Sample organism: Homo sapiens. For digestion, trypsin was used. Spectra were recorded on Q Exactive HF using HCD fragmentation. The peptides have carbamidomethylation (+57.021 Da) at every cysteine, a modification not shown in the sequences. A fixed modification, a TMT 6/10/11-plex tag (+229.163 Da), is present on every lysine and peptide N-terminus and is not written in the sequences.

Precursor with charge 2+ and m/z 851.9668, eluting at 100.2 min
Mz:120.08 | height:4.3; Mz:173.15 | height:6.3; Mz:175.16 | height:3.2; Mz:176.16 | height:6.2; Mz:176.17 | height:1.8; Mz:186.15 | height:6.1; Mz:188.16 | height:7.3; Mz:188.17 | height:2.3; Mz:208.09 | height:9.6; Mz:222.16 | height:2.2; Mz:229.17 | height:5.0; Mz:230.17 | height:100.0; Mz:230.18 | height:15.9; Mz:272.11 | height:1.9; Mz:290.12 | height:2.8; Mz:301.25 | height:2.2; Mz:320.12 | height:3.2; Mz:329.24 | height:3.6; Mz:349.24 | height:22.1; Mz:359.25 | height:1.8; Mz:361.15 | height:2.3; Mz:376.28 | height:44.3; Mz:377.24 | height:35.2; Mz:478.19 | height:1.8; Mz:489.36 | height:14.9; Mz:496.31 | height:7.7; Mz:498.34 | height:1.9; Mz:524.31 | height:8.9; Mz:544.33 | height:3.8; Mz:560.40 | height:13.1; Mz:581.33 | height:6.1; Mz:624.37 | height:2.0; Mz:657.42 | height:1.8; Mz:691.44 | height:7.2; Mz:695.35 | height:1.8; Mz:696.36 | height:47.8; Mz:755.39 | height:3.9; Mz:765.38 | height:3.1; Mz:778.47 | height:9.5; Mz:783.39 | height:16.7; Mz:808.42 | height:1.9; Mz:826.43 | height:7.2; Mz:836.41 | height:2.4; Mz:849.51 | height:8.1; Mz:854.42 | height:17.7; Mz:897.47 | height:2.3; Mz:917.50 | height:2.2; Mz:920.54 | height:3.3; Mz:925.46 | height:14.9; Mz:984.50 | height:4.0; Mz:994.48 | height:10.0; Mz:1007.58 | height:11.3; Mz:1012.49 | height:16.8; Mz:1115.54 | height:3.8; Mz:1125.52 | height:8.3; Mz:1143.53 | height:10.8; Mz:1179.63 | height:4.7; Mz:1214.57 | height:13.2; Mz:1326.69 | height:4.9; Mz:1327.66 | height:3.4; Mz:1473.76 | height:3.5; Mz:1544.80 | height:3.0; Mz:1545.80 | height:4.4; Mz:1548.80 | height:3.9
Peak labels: 376.28 [y1 +K] | 489.36 [y2 +I] | 560.40 [y3 +A] | 691.44 [y4 +M] | 778.47 [y5 +S] | 849.51 [y6 +A] | 920.54 [y7 +A] | 1007.58 [y8 +S] | 1179.63 [y10 +GD] | 1326.69 [y11 +F] | 377.24 [b1 +F] | 524.31 [b2 +F] | 581.33 [b3 +G] | 696.36 [b4 +D] | 783.39 [b5 +S] | 854.42 [b6 +A] | 925.46 [b7 +A] | 1012.49 [b8 +S] | 1143.53 [b9 +M] | 1214.57 [b10 +A] | 1327.66 [b11 +I] | 359.25 [y1-NH3] | 765.38 [b5-H2O] | 836.41 [b6-H2O] | 994.48 [b8-H2O] | 1125.52 [b9-H2O] | 349.24 [a1] | 496.31 [a2] | 755.39 [a5] | 826.43 [a6] | 897.47 [a7] | 984.50 [a8] | 1115.54 [a9] | 272.11 [ASM-H2O internal] | 290.12 [ASM internal] | 320.12 [FGD internal] | 361.15 [AASM internal] | 120.08 [F immonium] | 230.17 [intact tag]
Suggested sequence: FFGDSAASMAIK 99%
Modifications: only the fixed ones; Molecular formula: C72[13C]8H125N15[15N]2O21S; Theoretical neutral mass: 1701.9166 Da; Mass error: +1.5 ppm; Intensity explained: 83%; Backbone bonds with an ion: 11 of 11; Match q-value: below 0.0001; From protein: Hypoxia up-regulated protein 1 (HYOU1, Q9Y4L1); Location: 80-91; Organism: Homo sapiens; Residues the ladder does not order: none